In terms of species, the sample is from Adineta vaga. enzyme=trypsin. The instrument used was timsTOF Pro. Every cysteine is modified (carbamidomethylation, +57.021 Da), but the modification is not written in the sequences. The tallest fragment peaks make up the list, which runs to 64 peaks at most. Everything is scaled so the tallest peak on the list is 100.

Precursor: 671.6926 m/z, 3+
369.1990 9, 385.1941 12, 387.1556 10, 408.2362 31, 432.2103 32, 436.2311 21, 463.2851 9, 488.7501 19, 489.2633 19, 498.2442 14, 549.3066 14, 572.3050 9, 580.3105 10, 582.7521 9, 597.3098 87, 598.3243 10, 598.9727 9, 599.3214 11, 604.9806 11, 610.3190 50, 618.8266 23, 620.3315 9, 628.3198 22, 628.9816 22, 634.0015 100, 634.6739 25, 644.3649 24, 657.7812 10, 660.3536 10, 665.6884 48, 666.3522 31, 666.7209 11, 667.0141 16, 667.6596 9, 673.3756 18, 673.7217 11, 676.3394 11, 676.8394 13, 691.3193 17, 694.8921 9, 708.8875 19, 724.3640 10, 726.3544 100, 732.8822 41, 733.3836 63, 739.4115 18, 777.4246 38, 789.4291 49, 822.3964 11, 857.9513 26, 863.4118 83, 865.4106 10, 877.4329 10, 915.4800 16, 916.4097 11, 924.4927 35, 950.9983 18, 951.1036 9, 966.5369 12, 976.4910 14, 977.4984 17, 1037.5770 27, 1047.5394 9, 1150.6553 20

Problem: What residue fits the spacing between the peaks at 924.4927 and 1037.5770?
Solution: The gap amounts to 113.0843; the matching residue is leucine or isoleucine (L/I) at residue mass 113.0841.

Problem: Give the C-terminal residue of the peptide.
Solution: Arginine (R)

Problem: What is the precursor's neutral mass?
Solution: In daltons, 2012.056, from (m/z − 1.00728) × 3.

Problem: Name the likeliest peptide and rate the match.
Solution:
1. IANHILDFILHEVEHGR: 0.99

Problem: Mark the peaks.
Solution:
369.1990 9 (y3), 385.1941 12 (?), 387.1556 10 (?), 408.2362 31 (a4), 432.2103 32 (y7++), 436.2311 21 (b4), 463.2851 9 (?), 488.7501 19 (y8++), 489.2633 19 (?), 498.2442 14 (y4), 549.3066 14 (b5), 572.3050 9 (y14+++), 580.3105 10 (?), 582.7521 9 (?), 597.3098 87 (y5), 598.3243 10 (?), 598.9727 9 (?), 599.3214 11 (?), 604.9806 11 (?), 610.3190 50 (y10-NH3++), 618.8266 23 (y10++), 620.3315 9 (?), 628.3198 22 (?), 628.9816 22 (?), 634.0015 100 (y16+++), 634.6739 25 (?), 644.3649 24 (b11++), 657.7812 10 (?), 660.3536 10 (?), 665.6884 48 (precursor-H2O+++), 666.3522 31 (?), 666.7209 11 (?), 667.0141 16 (?), 667.6596 9 (?), 673.3756 18 (?), 673.7217 11 (?), 676.3394 11 (y11++), 676.8394 13 (y11++ M+1), 691.3193 17 (?), 694.8921 9 (?), 708.8875 19 (b12++), 724.3640 10 (y12-NH3++), 726.3544 100 (y6), 732.8822 41 (y12++), 733.3836 63 (y12++ M+1), 739.4115 18 (?), 777.4246 38 (b7), 789.4291 49 (y13++), 822.3964 11 (?), 857.9513 26 (y14++), 863.4118 83 (y7), 865.4106 10 (?), 877.4329 10 (?), 915.4800 16 (?), 916.4097 11 (?), 924.4927 35 (b8), 950.9983 18 (?), 951.1036 9 (?), 966.5369 12 (?), 976.4910 14 (y8), 977.4984 17 (y8 M+1), 1037.5770 27 (b9), 1047.5394 9 (?), 1150.6553 20 (b10)